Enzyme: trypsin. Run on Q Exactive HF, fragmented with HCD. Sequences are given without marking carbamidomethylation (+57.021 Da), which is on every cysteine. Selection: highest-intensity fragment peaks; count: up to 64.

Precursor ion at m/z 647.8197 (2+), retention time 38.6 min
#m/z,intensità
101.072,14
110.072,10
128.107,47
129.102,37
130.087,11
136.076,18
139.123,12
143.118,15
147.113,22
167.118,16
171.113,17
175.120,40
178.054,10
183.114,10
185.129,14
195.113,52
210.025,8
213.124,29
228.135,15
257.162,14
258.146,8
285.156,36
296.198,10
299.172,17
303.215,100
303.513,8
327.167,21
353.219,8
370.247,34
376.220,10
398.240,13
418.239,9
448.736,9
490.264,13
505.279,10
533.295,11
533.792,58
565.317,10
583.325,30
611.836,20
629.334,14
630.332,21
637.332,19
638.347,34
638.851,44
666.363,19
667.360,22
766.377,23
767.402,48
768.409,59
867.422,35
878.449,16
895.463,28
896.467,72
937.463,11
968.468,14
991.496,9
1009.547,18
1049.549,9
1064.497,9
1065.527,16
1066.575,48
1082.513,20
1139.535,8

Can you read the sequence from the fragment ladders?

Precursor (2+) at m/z 647.8197: neutral mass 1293.625 Da.

Here is the y series, read from the C-terminus and starting from water plus a proton (19.018):
y1 147.113: +128.095 = K
y3 376.220: +229.107 = a gap that could be Q + T
y4 490.264: +114.044 = N
y5 637.332: +147.068 = F
y6 766.377: +129.045 = E
y7 867.422: +101.045 = T
y8 968.468: +101.046 = T
y9 1082.513: +114.045 = N
y10 1139.535: +57.022 = G
Step from the last y ion to MH+: 155.10 = L/I with the terminal +42.01

The b series is read from the N-terminus and starts from a proton (1.007):
b(n) 213.124: +212.117 = a stretch that the mass alone does not identify
b(n) 327.167: +114.043 = N

Result: (ac)-LGNTTEFN[229.107]K, incomplete where a mass is shown. Any L could be I.

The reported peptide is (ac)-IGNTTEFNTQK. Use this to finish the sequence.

- TQ: calculated 229.106, observed 229.107
Total: 1293.620 Da calculated, 1293.625 Da from the precursor.

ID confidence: 85%
Interpreted peaks:
- 195.113: b2-H2O
- 128.107: a1
- 129.102: y1-H2O
- 867.422: y7
- 213.124: b2
- 766.377: y6
- 147.113: y1
- 327.167: b3
- 1082.513: y9
- 637.332: y5
- 299.172: a3
- 968.468: y8
- 101.072: Imm-Q
- 257.162: y2-H2O
- 185.129: a2
- 490.264: y4
- 130.087: y1-NH3
- 376.220: y3
- 1064.497: y9-H2O
- 1139.535: y10
- 258.146: y2-NH3